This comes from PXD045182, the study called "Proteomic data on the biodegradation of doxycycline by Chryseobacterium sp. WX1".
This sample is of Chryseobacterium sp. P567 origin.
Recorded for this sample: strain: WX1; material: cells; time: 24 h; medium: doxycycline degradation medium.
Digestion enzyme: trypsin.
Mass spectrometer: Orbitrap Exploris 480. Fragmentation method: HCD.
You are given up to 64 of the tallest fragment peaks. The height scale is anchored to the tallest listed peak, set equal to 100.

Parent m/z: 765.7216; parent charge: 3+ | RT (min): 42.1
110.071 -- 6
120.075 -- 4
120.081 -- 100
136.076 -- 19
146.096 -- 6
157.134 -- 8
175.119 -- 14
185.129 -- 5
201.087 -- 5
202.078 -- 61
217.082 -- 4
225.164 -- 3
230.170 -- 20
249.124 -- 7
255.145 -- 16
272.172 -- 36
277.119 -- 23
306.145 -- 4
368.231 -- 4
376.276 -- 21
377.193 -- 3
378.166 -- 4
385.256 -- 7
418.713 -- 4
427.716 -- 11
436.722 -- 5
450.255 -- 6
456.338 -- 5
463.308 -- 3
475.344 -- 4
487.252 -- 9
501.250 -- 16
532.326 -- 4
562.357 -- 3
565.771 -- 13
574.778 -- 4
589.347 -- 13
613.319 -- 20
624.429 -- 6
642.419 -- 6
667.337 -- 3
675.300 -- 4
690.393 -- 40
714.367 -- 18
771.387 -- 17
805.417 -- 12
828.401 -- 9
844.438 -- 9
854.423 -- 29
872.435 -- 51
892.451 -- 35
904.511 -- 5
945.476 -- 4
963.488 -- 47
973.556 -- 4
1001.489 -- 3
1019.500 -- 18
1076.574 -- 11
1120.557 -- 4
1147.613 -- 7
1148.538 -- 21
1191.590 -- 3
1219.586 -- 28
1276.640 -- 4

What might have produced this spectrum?
(tmt)-GYYTGTFEAIASDTGFIPR (confidence 0.99)

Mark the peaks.
120.081 (imm F); 136.076 (imm Y); 157.134 (int. AI-CO); 175.119 (y1); 185.129 (int. AI); 201.087 (int. EA); 217.082 (int. DT); 230.170 (cleaved tag); 249.124 (int. TF); 255.145 (y2-NH3); 272.172 (y2); 277.119 (int. FE); 306.145 (int. GTF); 368.231 (y3-NH3); 378.166 (int. TFE); 385.256 (y3); 450.255 (b2); 532.326 (y4); 589.347 (y5); 613.319 (b3); 690.393 (y6); 714.367 (b4); 771.387 (b5); 805.417 (y7); 844.438 (a6); 854.423 (b6-H2O); 872.435 (b6); 892.451 (y8); 945.476 (y9-H2O); 963.488 (y9); 1001.489 (b7-H2O); 1019.500 (b7); 1076.574 (y10); 1120.557 (a8); 1147.613 (y11); 1148.538 (b8); 1191.590 (a9); 1219.586 (b9)

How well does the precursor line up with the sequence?
The m/z should be 765.7213 in theory, so the error is +0.3 ppm.

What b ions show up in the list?
b2, b3, b4, b5, b6, b7, b8 and b9.

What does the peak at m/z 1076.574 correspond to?
mz=1076.574; ion=y10; description=the last 10 residues (IASDTGFIPR), charge 1+

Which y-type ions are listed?
y1, y2, y3, y4, y5, y6, y7, y8, y9, y10 and y11.